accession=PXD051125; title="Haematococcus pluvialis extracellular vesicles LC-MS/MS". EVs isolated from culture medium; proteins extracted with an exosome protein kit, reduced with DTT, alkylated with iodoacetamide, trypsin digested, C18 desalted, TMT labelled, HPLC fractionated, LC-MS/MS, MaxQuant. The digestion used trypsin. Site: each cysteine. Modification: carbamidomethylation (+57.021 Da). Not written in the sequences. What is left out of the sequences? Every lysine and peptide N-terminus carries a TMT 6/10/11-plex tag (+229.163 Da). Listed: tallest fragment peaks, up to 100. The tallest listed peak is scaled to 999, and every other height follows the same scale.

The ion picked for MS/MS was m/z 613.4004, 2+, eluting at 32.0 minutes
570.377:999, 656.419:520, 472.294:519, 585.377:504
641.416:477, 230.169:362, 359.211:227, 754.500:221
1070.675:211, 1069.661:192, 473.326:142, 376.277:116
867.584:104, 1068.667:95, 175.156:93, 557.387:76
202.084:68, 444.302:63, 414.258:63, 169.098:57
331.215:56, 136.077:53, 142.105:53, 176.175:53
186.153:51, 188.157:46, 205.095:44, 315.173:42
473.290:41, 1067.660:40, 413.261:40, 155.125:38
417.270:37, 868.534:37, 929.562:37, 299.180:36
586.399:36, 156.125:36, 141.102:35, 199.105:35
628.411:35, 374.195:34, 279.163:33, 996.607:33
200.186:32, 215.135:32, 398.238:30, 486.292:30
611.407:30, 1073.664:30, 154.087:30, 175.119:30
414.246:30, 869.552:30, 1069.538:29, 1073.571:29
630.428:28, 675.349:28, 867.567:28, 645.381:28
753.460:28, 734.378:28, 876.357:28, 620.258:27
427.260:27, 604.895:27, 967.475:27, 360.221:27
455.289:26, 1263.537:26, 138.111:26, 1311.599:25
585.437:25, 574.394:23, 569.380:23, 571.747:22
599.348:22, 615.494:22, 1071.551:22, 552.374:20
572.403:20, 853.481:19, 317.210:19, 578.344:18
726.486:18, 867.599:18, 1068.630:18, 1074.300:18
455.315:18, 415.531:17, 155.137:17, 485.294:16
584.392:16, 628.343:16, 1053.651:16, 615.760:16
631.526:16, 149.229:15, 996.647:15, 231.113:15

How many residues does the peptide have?
Number of residues: 7.

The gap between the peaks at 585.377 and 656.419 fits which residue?
Spacing 71.042 -> alanine (A), residue mass 71.037.

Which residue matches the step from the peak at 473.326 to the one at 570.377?
The residue mass of proline (P) is 97.053, which matches the gap of 97.051.

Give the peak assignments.
376.28 y1 | 473.33 y2 | 570.38 y3 | 641.42 y4 | 754.50 y5 | 867.58 y6 | 359.21 b1 | 472.29 b2 | 585.38 b3 | 656.42 b4 | 753.46 b5 | 455.32 y2-H2O | 331.22 a1 | 444.30 a2 | 557.39 a3 | 141.10 int(AP-CO) | 169.10 int(AP) | 230.17 cleaved tag

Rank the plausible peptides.
1. EILAPPK (confidence 0.98)

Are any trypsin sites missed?
There are none.

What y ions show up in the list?
y1, y2, y3, y4, y5 and y6.

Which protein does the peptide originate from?
Dynein heavy chain C-terminal domain-containing protein (HaLaN_17343, A0A699ZCD4, Haematococcus lacustris), residues 83 to 89.